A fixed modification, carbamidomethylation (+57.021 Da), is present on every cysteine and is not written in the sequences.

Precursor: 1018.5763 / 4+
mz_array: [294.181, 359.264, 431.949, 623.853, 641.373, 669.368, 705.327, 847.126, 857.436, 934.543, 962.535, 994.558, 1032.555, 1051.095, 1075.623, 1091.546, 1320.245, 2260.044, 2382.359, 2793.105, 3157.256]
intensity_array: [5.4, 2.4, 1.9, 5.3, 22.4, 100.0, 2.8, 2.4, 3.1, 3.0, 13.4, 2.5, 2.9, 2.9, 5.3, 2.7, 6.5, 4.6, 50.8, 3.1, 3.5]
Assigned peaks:
359.264: y(3) +LVK
994.558: y(17)^2
1051.095: y(18)^2 +L
2382.359: y(21) +PAI
1320.245: y(24)^2 +SGI
669.368: b(7)
962.535: b(10) +PPV
1075.623: b(11) +L
623.853: b(13)^2 +NG
641.373: a(7)
934.543: a(10)
294.181: internal-PPV
Ranked matches:
1. RAAEAGIPPVLNGSVSGIPAILLNEGAWRNYDVVVLLVK	tentative
Measured neutral mass: 4070.276 Da

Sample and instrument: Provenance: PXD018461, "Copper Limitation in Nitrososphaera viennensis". The sample material stems from Nitrososphaera viennensis EN76. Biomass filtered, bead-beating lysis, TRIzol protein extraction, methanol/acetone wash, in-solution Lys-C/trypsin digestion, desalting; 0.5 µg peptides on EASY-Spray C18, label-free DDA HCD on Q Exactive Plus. enzyme=trypsin. Data were collected on Q Exactive Plus. Where isotope peaks gave a fragment's charge, it was converted to its singly charged m/z.